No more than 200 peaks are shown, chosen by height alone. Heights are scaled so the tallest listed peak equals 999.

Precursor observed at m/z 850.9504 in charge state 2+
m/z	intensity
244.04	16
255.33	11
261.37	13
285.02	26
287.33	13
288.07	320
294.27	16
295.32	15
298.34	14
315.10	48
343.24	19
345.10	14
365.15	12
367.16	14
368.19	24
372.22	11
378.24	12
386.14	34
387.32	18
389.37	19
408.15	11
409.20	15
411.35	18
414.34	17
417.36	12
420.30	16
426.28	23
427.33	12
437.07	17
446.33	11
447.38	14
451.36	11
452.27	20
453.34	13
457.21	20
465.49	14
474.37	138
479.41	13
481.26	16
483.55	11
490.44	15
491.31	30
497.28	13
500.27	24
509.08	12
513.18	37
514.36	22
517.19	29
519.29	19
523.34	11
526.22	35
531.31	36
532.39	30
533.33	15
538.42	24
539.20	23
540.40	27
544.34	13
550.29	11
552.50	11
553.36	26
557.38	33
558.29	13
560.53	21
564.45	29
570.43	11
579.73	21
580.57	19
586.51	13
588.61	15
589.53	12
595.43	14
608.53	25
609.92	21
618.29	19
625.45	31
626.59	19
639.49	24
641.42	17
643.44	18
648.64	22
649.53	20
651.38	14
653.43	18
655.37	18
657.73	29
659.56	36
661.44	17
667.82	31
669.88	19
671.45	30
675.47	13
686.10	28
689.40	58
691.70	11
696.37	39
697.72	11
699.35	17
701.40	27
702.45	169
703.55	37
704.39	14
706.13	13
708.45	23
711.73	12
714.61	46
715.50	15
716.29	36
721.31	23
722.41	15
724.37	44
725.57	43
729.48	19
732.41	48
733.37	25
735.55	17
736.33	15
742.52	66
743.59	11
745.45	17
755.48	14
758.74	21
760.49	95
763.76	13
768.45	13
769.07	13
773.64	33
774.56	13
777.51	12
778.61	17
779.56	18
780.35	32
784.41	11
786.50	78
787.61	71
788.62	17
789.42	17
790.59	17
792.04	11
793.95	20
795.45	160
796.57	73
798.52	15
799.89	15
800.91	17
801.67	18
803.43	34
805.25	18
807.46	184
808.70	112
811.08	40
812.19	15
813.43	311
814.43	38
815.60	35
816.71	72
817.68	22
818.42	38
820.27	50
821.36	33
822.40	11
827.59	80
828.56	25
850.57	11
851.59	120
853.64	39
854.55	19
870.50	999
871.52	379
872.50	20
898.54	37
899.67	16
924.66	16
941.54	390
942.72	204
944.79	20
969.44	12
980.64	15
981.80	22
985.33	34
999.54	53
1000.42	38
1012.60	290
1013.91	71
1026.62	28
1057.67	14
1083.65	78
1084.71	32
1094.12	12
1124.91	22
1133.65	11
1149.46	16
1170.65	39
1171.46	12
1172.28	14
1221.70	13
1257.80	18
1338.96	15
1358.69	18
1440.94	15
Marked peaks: 702.45 (y6), 870.50 (y8), 941.54 (y9), 1012.60 (y10), 1083.65 (y11), 1170.65 (y12), 807.46 (y17^2), 531.31 (b6), 689.40 (b8), 760.49 (b9), 999.54 (b12), 426.28 (b5-H2O), 671.45 (b8-H2O), 813.43 (b10-H2O), 732.41 (a9), 803.43 (a10), 703.55 (y6+i), 814.43 (b10-H2O+i), 871.52 (y8+i), 942.72 (y9+i), 1000.42 (b12+i), 1084.71 (y11+i), 1171.46 (y12+i)
Ranked matches:
#1 SGVVTSSAAAPAPAK[Carbamyl]TSR - 0.85
#2 anything else - 0.15
Modified residues: carbamylation on K15
Calculated mass: 1699.8853 Da
Error: +0.5 ppm
Cleavages seen: 7 of 17
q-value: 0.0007
Stretches of unproven order: G2-S6, P11-A12, P13-R18

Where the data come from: Organisms in this study: Triticum aestivum and [Pennisetum] glaucum subsp. monodii. Conditions of this sample: extract: total protein, SDS-PAGE pre-fractionated, in-gel tryptic digest. Protein cleavage by trypsin. Measured on LTQ Orbitrap Elite (CID). Fragments were measured at unit resolution, so match them within 0.5 m/z.